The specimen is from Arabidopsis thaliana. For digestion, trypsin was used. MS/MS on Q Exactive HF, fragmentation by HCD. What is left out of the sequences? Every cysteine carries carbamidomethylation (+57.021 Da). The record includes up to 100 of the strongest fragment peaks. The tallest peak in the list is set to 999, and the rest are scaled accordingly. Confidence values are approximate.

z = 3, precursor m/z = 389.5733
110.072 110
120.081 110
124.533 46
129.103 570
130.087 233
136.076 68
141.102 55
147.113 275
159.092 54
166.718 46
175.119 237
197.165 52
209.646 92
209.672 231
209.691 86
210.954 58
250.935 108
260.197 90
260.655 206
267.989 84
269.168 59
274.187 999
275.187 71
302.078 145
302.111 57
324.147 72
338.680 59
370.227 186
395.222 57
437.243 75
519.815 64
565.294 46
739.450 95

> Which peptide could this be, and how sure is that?
#1 KLWHQLTLK, probability 98%

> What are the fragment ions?
y1-H2O 129.103 | y1 147.113 | y1-NH3 130.087 | y6 2+ 370.227 | Imm-H 110.072 | y6 739.450 | y2 260.197 | y8 2+ 519.815 | b5-NH3 2+ 338.680 | b6-NH3 2+ 395.222 | Imm-W 159.092